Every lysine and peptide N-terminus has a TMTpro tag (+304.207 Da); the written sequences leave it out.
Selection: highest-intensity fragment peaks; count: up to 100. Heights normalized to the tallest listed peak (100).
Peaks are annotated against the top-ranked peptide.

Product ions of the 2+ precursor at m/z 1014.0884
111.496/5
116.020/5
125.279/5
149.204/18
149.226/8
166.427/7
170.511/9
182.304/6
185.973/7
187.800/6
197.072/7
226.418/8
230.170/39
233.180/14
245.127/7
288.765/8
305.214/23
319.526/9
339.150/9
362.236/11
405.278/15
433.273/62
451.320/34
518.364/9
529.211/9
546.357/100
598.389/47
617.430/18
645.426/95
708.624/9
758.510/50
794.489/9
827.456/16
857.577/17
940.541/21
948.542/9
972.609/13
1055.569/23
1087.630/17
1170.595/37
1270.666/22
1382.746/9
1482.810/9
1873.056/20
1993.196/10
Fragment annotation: 305.214 intact tag, 362.236 b1+, 405.278 a2+, 433.273 b2+, 451.320 y1+, 518.364 a3+, 546.357 b3+, 598.389 y2+, 617.430 a4+, 645.426 b4+, 758.510 b5+, 827.456 y5+, 857.577 b6+, 940.541 y6+, 972.609 b7+, 1055.569 y7+, 1087.630 b8+, 1170.595 y8+, 1382.746 y10+
Match: GALVIVN(deam)DLGGDFK - secure
Formula: C80[13C]14H153N17[15N]4O27
Mass error: +1.3 ppm
Backbone bonds with an ion: 11 of 13
Species: Mus musculus

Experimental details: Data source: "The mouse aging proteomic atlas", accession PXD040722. Sample: Mus musculus. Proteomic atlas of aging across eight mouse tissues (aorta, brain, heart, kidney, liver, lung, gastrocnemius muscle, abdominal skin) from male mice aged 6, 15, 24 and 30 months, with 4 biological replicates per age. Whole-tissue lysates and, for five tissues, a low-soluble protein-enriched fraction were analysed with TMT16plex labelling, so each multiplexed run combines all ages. Sample details: strain: C57BL/6J; genotype: wild type; mixed in run: ages 6, 15, 24 and 30 months. The digesting enzyme was trypsin. The experiment used Orbitrap Fusion Lumos as its mass spectrometer.